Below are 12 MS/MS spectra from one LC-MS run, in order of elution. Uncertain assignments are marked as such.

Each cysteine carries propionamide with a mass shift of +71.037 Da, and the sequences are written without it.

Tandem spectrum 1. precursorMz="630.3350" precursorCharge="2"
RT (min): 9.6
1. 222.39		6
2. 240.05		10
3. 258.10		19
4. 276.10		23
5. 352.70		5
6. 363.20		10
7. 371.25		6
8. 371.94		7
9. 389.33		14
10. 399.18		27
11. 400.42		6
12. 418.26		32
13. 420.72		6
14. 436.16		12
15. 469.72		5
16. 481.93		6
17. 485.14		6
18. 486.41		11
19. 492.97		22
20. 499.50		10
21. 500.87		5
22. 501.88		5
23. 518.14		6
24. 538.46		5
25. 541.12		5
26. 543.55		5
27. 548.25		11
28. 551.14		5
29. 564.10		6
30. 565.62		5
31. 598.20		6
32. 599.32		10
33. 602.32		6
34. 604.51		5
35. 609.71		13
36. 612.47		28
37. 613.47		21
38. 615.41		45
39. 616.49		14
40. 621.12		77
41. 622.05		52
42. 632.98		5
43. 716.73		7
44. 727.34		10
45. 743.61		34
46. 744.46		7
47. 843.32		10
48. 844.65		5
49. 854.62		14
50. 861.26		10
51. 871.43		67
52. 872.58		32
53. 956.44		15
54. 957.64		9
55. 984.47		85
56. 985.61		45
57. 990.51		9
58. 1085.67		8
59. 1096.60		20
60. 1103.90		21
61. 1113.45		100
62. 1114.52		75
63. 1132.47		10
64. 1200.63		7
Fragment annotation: 276.10 y2 | 389.33 y3 | 861.26 y7 | 990.51 y8 | 399.18 b3 | 486.41 b4 | 615.41 b5 | 743.61 b6 | 871.43 b7 | 984.47 b8 | 492.97 b8(2+) | 1113.45 b9 | 258.10 y2-H2O | 598.20 b5-NH3 | 1096.60 b9-NH3 | 621.12 parent-H2O(2+) | 616.49 b5 M+1 | 744.46 b6 M+1 | 872.58 b7 M+1 | 985.61 b8 M+1 | 1114.52 b9 M+1
Proposed sequence: RIESEQQLEK
Probability: 0.98
Mass error: +2.9 ppm; Protein match: Ketol-acid reductoisomerase (NADP(+)) (ilvC, A0A4P9C686); Taxon: Eubacterium maltosivorans

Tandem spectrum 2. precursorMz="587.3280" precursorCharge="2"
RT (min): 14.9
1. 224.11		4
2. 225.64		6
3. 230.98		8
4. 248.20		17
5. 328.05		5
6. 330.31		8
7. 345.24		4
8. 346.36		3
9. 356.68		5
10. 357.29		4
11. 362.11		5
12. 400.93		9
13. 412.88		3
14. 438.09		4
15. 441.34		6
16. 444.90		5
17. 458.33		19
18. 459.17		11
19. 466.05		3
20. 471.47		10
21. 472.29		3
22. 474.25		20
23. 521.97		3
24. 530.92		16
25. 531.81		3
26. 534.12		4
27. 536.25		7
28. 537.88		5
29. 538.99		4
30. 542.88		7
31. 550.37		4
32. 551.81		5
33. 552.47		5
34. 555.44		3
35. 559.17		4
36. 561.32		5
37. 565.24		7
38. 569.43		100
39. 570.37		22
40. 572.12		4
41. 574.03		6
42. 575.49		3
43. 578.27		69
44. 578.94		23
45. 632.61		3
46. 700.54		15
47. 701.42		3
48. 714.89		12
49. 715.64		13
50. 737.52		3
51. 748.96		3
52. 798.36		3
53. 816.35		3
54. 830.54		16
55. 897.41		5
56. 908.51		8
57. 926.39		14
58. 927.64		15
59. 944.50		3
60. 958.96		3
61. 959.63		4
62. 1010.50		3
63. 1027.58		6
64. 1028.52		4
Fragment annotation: 248.20 y2 | 474.25 y4 | 715.64 y6 | 830.54 y7 | 959.63 y8 | 530.92 y9(2+) | 700.54 b6 | 926.39 b8 | 1027.58 b9 | 471.47 y8-H2O(2+) | 441.34 b4-H2O | 569.43 b5-H2O | 908.51 b8-H2O | 1010.50 b9-NH3 | 578.27 parent-H2O(2+) | 570.37 b5-H2O M+1 | 701.42 b6 M+1 | 1028.52 b9 M+1
Proposed sequence: LTEDKLPETK
Probability: 0.75

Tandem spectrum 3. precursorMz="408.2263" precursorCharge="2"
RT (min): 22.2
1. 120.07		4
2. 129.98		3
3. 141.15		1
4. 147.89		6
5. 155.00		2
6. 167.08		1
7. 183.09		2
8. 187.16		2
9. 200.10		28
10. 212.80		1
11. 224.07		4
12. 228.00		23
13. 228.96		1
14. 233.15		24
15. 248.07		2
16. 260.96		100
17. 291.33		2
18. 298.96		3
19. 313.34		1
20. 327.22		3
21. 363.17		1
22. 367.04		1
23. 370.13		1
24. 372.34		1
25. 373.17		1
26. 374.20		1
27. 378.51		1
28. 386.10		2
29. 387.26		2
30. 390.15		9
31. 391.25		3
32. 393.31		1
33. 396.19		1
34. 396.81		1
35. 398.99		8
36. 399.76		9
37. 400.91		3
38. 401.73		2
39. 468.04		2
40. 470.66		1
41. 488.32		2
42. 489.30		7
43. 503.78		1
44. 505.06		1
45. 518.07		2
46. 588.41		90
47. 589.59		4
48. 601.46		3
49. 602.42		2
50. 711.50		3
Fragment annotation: none made
Proposed sequence: unassigned

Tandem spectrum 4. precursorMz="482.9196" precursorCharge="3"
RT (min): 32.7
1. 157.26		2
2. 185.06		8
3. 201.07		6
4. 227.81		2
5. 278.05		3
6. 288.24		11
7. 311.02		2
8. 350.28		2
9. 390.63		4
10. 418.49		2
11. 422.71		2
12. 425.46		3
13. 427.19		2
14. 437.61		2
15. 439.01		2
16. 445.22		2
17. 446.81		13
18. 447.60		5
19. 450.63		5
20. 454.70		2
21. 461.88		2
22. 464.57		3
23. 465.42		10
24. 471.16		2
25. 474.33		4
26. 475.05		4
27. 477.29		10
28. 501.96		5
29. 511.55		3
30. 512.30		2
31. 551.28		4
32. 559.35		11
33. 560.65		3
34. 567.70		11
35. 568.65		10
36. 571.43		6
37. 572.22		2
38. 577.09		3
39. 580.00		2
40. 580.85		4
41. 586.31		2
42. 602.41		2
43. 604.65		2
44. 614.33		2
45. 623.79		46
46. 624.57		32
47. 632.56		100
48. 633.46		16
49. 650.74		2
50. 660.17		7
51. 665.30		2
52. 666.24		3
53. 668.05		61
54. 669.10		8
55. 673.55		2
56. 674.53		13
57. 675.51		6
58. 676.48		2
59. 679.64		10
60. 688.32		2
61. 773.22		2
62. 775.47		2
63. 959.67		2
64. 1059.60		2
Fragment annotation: 288.24 y2 | 474.33 y4 | 775.47 y7 | 501.96 y9(2+) | 559.35 y10(2+) | 623.79 y11(2+) | 674.53 y12(2+) | 201.07 b2 | 477.29 parent-H2O(3+)
Proposed sequence: VTEDVKVSDADLR
Probability: 0.99
Mass error: +0.5 ppm; Protein match: peptidylprolyl isomerase (CPZ25_009215, A0A4P9C9R7); Taxon: Eubacterium maltosivorans

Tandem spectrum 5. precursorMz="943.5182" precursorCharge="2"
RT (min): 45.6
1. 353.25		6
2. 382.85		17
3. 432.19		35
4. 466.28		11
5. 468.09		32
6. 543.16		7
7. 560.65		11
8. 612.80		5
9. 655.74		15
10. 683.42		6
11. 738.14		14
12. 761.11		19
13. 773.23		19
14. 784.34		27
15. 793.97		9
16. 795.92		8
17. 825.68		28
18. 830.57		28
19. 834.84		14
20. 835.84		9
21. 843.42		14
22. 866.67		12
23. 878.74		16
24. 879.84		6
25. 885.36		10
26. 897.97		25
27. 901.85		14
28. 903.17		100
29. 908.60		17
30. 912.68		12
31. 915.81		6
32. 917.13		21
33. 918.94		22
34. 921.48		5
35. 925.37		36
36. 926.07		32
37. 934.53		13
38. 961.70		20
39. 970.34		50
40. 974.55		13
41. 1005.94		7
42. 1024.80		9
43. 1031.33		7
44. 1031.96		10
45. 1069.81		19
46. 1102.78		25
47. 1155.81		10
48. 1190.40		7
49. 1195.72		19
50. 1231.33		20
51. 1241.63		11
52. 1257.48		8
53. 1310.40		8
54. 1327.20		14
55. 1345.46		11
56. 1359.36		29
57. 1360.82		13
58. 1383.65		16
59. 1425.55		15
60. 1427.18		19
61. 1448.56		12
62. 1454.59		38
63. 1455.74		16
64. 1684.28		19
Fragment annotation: 432.19 y4 | 1031.33 y10 | 1231.33 y12 | 1359.36 y13 | 793.97 y15(2+) | 784.34 b7 | 970.34 b9 | 1454.59 b14 | 543.16 y5-NH3 | 795.92 b16-H2O(2+) | 934.53 parent-H2O(2+) | 1455.74 b14 M+1
Proposed sequence: VVTNIKEADVGTVQPGMK
Probability: 0.70

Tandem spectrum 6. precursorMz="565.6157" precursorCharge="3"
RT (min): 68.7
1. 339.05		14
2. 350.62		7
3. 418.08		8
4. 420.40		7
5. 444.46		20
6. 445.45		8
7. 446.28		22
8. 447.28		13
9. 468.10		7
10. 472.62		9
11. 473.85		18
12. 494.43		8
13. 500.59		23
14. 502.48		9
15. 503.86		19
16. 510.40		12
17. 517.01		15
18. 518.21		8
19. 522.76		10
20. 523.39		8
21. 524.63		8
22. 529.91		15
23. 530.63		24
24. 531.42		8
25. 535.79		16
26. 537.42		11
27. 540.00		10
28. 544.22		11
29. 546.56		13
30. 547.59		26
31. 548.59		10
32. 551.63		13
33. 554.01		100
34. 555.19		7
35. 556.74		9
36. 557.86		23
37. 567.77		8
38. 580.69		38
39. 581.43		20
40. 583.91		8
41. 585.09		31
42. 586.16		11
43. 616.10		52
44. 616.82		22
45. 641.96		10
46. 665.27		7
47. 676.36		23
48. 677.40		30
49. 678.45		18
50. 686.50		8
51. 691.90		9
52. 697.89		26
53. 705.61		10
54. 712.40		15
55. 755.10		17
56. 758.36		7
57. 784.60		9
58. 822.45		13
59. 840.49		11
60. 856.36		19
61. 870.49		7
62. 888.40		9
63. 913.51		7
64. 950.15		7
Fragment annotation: none made
Proposed sequence: unknown

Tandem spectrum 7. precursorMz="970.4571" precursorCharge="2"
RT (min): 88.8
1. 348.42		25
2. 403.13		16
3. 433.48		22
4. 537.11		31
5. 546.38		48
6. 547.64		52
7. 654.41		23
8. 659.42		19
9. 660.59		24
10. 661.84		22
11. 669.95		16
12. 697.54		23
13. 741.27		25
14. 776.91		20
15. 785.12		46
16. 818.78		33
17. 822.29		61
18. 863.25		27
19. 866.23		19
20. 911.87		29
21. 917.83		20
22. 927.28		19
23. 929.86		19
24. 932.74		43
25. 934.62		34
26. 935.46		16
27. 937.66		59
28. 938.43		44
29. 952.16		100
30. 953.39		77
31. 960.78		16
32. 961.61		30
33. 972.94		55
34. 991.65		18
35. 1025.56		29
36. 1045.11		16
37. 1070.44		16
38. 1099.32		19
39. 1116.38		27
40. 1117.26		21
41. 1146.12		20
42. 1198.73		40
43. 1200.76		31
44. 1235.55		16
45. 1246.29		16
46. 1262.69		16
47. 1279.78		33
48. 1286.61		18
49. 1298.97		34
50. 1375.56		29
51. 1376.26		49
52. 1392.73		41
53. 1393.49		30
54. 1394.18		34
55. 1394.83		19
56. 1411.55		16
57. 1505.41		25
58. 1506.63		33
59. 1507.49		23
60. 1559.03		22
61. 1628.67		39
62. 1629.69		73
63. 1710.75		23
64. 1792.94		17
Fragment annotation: none made
Proposed sequence: not identified

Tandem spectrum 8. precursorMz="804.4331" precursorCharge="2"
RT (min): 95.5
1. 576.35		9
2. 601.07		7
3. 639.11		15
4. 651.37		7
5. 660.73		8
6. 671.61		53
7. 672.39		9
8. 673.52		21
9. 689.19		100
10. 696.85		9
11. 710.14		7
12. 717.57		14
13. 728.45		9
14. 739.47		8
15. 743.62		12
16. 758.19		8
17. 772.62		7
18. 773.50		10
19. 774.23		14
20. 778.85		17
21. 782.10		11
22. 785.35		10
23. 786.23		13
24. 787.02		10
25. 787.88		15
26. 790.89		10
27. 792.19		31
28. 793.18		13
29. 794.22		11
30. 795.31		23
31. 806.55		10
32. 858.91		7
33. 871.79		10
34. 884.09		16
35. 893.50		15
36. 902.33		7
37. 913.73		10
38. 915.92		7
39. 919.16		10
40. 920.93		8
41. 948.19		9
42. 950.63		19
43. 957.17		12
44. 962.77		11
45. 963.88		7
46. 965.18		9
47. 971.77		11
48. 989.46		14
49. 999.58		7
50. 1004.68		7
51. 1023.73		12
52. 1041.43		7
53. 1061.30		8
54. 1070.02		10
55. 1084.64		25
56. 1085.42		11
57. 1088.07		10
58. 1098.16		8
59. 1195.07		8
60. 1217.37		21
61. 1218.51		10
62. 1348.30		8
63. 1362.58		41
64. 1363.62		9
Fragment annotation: 773.50 y7 | 989.46 y9 | 1217.37 y11 | 1362.58 b12 | 795.31 parent-H2O(2+) | 1218.51 y11 M+1 | 1363.62 b12 M+1
Proposed sequence: YVKDLESLIGEDVK
Probability: 0.60

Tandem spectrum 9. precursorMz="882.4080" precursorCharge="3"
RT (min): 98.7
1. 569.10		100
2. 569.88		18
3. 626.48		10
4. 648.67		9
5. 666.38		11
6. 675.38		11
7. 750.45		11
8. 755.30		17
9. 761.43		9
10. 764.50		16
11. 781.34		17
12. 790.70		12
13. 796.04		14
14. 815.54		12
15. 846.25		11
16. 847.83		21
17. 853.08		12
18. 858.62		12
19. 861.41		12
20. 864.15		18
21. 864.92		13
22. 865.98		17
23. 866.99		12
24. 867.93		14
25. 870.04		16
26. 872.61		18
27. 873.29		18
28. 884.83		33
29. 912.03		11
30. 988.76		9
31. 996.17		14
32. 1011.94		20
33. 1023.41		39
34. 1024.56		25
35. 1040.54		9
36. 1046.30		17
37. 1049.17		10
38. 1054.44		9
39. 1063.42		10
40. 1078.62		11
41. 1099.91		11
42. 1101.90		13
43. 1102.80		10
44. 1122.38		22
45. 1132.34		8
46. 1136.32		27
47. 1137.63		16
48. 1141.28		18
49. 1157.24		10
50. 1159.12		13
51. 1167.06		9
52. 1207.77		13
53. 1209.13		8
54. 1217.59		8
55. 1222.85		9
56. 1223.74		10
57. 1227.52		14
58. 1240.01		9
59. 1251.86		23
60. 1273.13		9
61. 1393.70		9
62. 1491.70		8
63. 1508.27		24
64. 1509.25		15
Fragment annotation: none made
Proposed sequence: unidentified

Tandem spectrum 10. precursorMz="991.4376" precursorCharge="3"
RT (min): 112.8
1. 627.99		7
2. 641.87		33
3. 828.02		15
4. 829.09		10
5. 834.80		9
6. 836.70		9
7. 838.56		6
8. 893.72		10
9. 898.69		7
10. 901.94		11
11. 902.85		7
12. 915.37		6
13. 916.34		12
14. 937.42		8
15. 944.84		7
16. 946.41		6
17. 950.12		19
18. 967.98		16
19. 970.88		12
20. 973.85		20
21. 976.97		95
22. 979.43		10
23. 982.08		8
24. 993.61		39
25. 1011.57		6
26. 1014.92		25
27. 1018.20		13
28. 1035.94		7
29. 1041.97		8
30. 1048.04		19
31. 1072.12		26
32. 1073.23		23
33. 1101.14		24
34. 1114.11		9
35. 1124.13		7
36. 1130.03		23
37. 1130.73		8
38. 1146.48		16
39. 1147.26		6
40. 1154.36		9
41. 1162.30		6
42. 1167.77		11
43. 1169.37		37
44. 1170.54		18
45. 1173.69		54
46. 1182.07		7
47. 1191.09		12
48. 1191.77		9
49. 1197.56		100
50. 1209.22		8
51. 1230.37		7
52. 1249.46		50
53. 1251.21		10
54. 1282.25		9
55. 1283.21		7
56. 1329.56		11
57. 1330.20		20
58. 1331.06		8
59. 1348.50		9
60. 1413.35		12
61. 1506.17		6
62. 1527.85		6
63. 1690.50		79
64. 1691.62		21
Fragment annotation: 1690.50 y15 | 1169.37 b9 | 641.87 b10(2+) | 1348.50 b23(2+) | 1413.35 b24(2+) | 1170.54 b9 M+1 | 1691.62 y15 M+1
Proposed sequence: IKDEYIDEYIPSPLSEDDDITDEEE
Probability: 0.55

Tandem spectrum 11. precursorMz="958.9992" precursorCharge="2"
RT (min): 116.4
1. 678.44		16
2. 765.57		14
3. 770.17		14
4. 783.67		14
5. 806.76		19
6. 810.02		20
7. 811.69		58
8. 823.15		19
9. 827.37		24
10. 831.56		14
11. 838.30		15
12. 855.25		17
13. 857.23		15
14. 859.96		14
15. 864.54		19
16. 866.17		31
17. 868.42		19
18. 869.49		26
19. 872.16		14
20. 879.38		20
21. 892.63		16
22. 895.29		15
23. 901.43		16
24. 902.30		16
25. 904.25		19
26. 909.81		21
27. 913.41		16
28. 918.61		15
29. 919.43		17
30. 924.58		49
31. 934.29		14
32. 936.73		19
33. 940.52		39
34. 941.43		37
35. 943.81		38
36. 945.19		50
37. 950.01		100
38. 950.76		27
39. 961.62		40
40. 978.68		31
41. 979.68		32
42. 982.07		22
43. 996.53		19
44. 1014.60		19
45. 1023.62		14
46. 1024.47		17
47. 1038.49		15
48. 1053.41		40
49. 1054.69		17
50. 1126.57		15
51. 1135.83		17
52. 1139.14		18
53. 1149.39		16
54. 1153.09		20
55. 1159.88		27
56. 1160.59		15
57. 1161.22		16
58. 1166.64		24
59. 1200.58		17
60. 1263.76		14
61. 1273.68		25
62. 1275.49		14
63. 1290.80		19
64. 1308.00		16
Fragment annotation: none made
Proposed sequence: none found

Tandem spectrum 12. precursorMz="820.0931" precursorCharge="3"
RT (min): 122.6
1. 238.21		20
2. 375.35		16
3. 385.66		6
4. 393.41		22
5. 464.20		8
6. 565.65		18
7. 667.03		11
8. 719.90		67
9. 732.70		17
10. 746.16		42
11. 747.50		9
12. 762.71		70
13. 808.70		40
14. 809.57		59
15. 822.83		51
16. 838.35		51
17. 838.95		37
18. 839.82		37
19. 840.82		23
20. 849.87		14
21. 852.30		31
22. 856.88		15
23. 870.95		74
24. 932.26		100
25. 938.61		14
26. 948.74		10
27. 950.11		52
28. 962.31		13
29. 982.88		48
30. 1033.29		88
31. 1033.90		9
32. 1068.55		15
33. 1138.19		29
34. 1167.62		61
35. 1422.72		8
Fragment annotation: 393.41 y3 | 565.65 y5 | 822.83 y8 | 667.03 y13(2+) | 808.70 y16(2+) | 762.71 b14(2+) | 1033.90 b20(2+) | 747.50 y7-H2O | 1068.55 y21-H2O(2+) | 938.61 b18-H2O(2+) | 375.35 a3 or y3-H2O
Proposed sequence: MCPIETPEGPNIGLIGSLATFAR
Probability: 0.80

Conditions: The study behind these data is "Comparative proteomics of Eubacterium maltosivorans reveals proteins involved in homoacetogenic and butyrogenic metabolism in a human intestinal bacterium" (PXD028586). Origin (species): Eubacterium maltosivorans. Cells harvested at late exponential phase; in-stage-tip preparation with DTT reduction, acrylamide alkylation, on-tip trypsin digestion on C18 membranes; nanoLC-MS/MS on an LTQ-Orbitrap XL. Experimental condition: material: cells; time: late exponential phase. The peptides come from proteins digested with trypsin. Fragmentation was carried out by CID. Fragment m/z values are accurate only to about 0.5.